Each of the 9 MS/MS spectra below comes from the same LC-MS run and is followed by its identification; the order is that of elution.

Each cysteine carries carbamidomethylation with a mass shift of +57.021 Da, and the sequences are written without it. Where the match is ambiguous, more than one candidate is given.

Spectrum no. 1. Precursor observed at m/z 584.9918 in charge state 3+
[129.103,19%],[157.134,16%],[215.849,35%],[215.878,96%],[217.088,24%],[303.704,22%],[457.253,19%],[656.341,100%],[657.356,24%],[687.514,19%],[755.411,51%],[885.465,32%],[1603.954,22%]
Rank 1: IAEDKTVQIVAGAPNAR
ID confidence: 90%
Modifications: none; Precursor mass error: +0.3 ppm; Protein: DUF4479 and tRNA-binding domain-containing protein (IGS65_008790, A0AAX1K243); Order taken from the database: I1-Q8, A11-A13, P14-R17
Fragment matches: a2 (157.134) | y4 (457.253) | y7 (656.341) | y8 (755.411) | b8 (885.465)

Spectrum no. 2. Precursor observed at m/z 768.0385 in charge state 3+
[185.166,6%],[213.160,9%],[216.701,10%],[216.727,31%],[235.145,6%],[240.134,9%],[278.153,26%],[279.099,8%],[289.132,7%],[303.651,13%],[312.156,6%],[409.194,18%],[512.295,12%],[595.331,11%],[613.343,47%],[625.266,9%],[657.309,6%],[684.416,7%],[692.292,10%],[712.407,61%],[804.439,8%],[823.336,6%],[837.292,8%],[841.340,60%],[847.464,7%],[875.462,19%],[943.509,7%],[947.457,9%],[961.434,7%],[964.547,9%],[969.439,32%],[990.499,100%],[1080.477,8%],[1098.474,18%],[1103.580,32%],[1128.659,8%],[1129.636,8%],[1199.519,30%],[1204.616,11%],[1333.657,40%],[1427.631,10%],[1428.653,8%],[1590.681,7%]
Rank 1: RAGINTVYDLTEKSESEMMK
ID confidence: 99%
Modifications: none; Precursor mass error: -1.9 ppm; Protein: DNA-directed RNA polymerase subunit alpha (rpoA, Q8DS36); Order taken from the database: R1-N5, S14-E15, S16-E17, M19-K20
Fragment matches: y2 (278.153) | internal YD (279.099) | y3 (409.194) | b5 (512.295) | b6-H2O (595.331) | b6 (613.343) | y5 (625.266) | a7 (684.416) | b7 (712.407) | y7-H2O (823.336) | y7 (841.340) | b8 (875.462) | b17²⁺ (947.457) | y8 (969.439) | b9 (990.499) | y9-H2O (1080.477) | y9 (1098.474) | b10 (1103.580) | y10 (1199.519) | b11 (1204.616) | b12 (1333.657) | y12 (1427.631) | y13 (1590.681)

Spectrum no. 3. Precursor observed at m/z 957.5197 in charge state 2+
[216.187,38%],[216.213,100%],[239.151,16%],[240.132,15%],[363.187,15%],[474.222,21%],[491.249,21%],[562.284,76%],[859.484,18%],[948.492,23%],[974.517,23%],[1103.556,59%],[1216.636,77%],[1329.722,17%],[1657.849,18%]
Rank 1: QKAEQLLEDLAIAQSEK
ID confidence: 90%
Modifications: none; Precursor mass error: +7.5 ppm; Protein: ABC transporter ATP-binding protein (IGS65_002335, A0AAX1K3Q0); Order taken from the database: Q1-K2, A3-Q5, L10-I12, S15-K17
Fragment matches: b2-H2O (239.151) | b2-NH3 (240.132) | y3 (363.187) | y4-NH3 (474.222) | y4 (491.249) | y5 (562.284) | y8 (859.484) | precursor-H2O²⁺ (948.492) | y9 (974.517) | y10 (1103.556) | y11 (1216.636) | y12 (1329.722) | y15 (1657.849)

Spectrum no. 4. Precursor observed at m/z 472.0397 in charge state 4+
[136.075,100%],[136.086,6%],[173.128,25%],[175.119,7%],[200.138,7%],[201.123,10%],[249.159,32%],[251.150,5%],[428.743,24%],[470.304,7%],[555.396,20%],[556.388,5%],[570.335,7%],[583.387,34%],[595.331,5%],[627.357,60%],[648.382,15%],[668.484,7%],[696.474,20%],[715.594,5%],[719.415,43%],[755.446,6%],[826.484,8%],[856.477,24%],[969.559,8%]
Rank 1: LRLSLLYSLAKPLNQR
ID confidence: 90%
Modifications: none; Precursor mass error: -0.6 ppm; Protein: Glucosyltransferase-SI (gtfC, P13470); Order taken from the database: L1-S4, Y7-L9, P12-Q15
Fragment matches: imm. Y (136.075) | internal LS-CO (173.128) | y1 (175.119) | internal AK (200.138) | internal LS (201.123) | b4 (470.304) | a5 (555.396) | b5 (583.387) | y10²⁺ (595.331) | y5 (627.357) | b6 (696.474) | y6 (755.446) | y7 (826.484)
Likely interfering peptide: YIAVLHAFNLVR/3 at m/z 472.61, with y5 (648.382) | y6 (719.415) | y7 (856.477) | y8 (969.559)

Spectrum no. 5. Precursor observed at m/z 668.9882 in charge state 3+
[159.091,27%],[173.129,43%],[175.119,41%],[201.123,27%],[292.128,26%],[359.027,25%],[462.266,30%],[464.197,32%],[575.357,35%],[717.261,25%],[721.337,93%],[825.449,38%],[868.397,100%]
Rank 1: YQKTEWTSIFSGLDSDK
ID confidence: 90%
Modifications: none; Precursor mass error: -2.4 ppm; Order taken from the database: Y1-Q2, K3-I9, S11-L13, D14-K17
Fragment matches: imm. W (159.091) | internal SI-CO (173.129) | internal SI (201.123) | b2 (292.128) | y4 (464.197) | y7 (721.337) | y8 (868.397)

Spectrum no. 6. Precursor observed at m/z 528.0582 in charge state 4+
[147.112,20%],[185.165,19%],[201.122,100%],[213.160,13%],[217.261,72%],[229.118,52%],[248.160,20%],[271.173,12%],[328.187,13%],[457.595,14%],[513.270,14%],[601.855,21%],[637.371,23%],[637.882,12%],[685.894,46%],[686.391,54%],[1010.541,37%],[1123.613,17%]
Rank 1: DIVIAGGIPATSRPVLMGITK
ID confidence: 90%
Modifications: none; Precursor mass error: +0.4 ppm; Protein: DNA-directed RNA polymerase subunit beta' (rpoC, Q8DS47); Order taken from the database: D1-I2, I4-I8, T11-I19
Fragment matches: y1 (147.112) | internal IV-CO (185.165) | a2 (201.122) | internal IV (213.160) | b2 (229.118) | y2 (248.160) | b3 (328.187) | y13³⁺ (457.595) | y11²⁺ (601.855) | y12²⁺ (637.371) | y13²⁺ (685.894) | y13²⁺ 13C (686.391)

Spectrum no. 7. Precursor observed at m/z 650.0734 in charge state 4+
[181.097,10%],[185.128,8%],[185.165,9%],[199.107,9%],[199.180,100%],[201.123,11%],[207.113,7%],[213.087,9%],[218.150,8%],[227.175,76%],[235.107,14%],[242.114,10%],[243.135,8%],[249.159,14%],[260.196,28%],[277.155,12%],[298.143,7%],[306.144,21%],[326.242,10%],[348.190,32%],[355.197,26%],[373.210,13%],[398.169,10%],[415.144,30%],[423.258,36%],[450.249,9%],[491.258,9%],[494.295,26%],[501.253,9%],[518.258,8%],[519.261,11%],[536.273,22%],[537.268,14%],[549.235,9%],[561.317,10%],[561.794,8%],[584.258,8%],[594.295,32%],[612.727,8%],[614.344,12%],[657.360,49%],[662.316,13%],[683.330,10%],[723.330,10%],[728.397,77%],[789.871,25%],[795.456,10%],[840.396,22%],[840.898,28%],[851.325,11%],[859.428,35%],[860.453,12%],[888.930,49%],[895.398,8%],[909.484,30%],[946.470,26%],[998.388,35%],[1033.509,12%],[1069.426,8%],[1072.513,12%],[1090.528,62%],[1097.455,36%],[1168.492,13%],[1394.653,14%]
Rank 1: ILVFGHQNPDSDAIGSSMAYAYLK
ID confidence: 99%
Modifications: none; Precursor mass error: +0.5 ppm; Protein: Probable manganese-dependent inorganic pyrophosphatase (ppaC, O68579); Order taken from the database: F4-Q7, P9-D12, L23-K24
Fragment matches: internal AI (185.128) | a2 (199.180) | internal AY-CO (207.113) | internal PD (213.087) | b2 (227.175) | internal AY (235.107) | internal YL-CO (249.159) | y2 (260.196) | internal YL (277.155) | internal AYA (306.144) | b3 (326.242) | internal AYL (348.190) | internal YAY (398.169) | internal PDSD (415.144) | y3 (423.258) | y4 (494.295) | y5 (657.360) | b12²⁺ (662.316) | y6 (728.397) | b7 (795.456) | y7 (859.428) | b8 (909.484) | y8 (946.470) | y9 (1033.509) | y10-H2O (1072.513) | y10 (1090.528) | b13 (1394.653)

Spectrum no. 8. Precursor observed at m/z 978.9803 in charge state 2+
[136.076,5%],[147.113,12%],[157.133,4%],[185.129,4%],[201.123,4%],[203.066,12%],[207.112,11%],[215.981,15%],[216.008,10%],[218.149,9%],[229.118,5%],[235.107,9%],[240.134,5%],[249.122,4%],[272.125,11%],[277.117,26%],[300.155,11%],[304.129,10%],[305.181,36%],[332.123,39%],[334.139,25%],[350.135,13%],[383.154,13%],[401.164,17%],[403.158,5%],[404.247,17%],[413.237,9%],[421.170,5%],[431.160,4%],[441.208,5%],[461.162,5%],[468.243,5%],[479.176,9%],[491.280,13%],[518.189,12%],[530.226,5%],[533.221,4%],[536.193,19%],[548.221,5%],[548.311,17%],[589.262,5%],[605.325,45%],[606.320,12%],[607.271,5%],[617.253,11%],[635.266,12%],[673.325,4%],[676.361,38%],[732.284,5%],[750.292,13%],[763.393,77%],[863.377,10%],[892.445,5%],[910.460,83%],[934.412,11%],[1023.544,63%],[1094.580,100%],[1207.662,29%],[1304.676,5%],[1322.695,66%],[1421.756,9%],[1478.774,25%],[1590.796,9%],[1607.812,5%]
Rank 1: DSFEGVDIALFSAGGSVSAK
ID confidence: 99%
Modifications: none; Precursor mass error: -0.8 ppm; Protein: Aspartate-semialdehyde dehydrogenase (asd, P10539); Order taken from the database: D1-S2
Fragment matches: y1 (147.113) | internal IA-CO (157.133) | internal IA (185.129) | y2-NH3 (201.123) | b2 (203.066) | internal SF-CO (207.112) | y2 (218.149) | internal DI (229.118) | internal SF (235.107) | internal FE-CO (249.122) | internal GVD (272.125) | internal FE (277.117) | internal DIA (300.155) | y3 (305.181) | b3-H2O (332.123) | internal FEG (334.139) | b3 (350.135) | internal EGVD (401.164) | y4 (404.247) | internal DIAL (413.237) | internal SFEG (421.170) | b4-H2O (461.162) | b4 (479.176) | y5 (491.280) | b5-H2O (518.189) | b5 (536.193) | y7 (605.325) | a6 (607.271) | b6-H2O (617.253) | b6 (635.266) | y8 (676.361) | b7-H2O (732.284) | b7 (750.292) | y9 (763.393) | b8 (863.377) | y10-H2O (892.445) | y10 (910.460) | b9 (934.412) | y11 (1023.544) | y12 (1094.580) | y13 (1207.662) | y14-H2O (1304.676) | y14 (1322.695) | y15 (1421.756) | y16 (1478.774) | y17-NH3 (1590.796) | y17 (1607.812)

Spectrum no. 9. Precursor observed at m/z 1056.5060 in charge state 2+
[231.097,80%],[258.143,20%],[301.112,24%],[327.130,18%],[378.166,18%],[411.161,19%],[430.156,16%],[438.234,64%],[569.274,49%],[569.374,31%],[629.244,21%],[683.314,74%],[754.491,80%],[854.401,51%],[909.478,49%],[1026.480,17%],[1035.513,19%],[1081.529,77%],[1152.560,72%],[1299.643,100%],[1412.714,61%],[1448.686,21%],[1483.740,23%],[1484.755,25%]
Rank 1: GAAGGDEAALFAGDLLNMYQK
ID confidence: 90%
Modifications: none; Precursor mass error: -0.9 ppm; Protein: Peptide chain release factor 1 (prfA, Q8DU64); Order taken from the database: G1-A8, G13-D14, Y19-K21
Fragment matches: y2-NH3 (258.143) | internal AGGD (301.112) | b6-H2O (411.161) | y3 (438.234) | y4 (569.274) | b8 (629.244) | y5 (683.314) | y7 (909.478) | y9 (1081.529) | y10 (1152.560) | y11 (1299.643) | y12 (1412.714) | y13 (1483.740) | y13 13C (1484.755)

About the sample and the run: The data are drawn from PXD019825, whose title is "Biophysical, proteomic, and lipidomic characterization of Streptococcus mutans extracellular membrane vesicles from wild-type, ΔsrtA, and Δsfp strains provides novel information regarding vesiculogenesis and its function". This one is from Streptococcus mutans serotype C. Sample conditions: material: cytoplasmic membrane; medium: Terleckyj defined medium; genotype: srtA deletion. The peptides result from digestion with trypsin. Run on Q Exactive HF.